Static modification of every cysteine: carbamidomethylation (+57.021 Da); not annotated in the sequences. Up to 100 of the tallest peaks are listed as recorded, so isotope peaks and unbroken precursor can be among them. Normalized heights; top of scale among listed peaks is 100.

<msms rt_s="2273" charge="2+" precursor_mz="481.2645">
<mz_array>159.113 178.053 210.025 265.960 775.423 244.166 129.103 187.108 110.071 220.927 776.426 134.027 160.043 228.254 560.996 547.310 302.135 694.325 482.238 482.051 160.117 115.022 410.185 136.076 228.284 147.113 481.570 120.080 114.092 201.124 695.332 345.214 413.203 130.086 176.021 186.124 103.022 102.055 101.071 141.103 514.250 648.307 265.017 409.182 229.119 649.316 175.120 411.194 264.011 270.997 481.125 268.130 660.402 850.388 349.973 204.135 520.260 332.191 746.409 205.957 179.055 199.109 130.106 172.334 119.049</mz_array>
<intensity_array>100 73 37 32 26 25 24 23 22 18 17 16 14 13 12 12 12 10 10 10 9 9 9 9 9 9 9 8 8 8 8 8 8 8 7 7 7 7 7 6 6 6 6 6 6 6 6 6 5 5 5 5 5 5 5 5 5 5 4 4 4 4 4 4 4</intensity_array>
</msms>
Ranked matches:
#1 SVDITTTPK, secure
Modifications: none
Calculated mass: 960.5128 Da
Precursor mass error: +1.7 ppm
Matched intensity: 35%
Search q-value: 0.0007
Order taken from the database: S1-V2
Assigned peaks:
* 147.113 = y1
* 244.166 = y2
* 345.214 = y3
* 547.310 = y5
* 775.423 = y7
* 187.108 = b2
* 302.135 = b3
* 129.103 = y1-H2O
* 130.086 = y1-NH3
* 159.113 = a2
* 130.106 = y1-H2O M+1
* 160.117 = a2 M+1
* 776.426 = y7 M+1

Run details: The sample was prepared from Temnothorax nylanderi. The study asks how the cestode Anomotaenia brevis changes its ant intermediate host Temnothorax nylanderi, which lives longer and changes behaviour and colour when infected. Haemolymph proteomes of infected ants and uninfected ants were compared to find parasite-secreted proteins and shifts in host proteins. The proteins were cleaved with trypsin. The fragmentation method was HCD, and the measurements were made on Q Exactive HF.